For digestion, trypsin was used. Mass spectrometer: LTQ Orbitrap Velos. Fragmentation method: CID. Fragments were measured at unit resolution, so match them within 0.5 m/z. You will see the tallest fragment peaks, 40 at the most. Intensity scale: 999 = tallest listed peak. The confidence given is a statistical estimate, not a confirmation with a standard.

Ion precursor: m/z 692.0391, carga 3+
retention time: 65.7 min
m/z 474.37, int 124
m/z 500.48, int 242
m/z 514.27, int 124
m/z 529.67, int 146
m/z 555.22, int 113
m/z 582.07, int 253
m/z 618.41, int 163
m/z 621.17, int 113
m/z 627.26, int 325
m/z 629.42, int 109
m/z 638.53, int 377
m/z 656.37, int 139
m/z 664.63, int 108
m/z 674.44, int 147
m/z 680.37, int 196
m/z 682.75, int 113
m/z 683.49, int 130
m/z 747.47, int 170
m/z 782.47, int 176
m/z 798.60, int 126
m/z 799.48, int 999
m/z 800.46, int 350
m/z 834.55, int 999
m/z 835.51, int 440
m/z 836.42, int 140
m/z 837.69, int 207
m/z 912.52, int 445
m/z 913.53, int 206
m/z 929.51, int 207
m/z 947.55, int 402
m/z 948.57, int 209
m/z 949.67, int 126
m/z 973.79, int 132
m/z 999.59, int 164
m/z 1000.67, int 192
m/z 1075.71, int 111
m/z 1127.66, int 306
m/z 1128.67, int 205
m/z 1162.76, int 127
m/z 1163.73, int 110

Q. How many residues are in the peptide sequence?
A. Residue count: 18.

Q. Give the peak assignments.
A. 618.41: y5, 747.47: y6, 834.55: y7, 947.55: y8, 474.37: y8^2, 1075.71: y9, 1162.76: y10, 582.07: y10^2, 638.53: y11^2, 837.69: y15^2, 514.27: b4, 627.26: b5, 799.48: b7, 912.52: b8, 999.59: b9, 500.48: b9^2, 1127.66: b10, 621.17: b11^2, 664.63: b12^2, 629.42: y11-18^2, 800.46: b7 isotope, 835.51: y7 isotope, 913.53: b8 isotope, 948.57: y8 isotope, 1128.67: b10 isotope, 1163.73: y10 isotope

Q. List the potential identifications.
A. REDILGDISQISEETLKK
Probability: 0.99

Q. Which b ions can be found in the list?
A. b4, b5, b7, b8, b9, b10, b11 and b12.

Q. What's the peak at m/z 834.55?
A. The peak at m/z 834.55 belongs to y7, i.e. the last 7 residues (SEETLKK), charge 1+.

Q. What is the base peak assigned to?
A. Ion y7 is the peak at m/z 834.55: the last 7 residues (SEETLKK), charge 1+.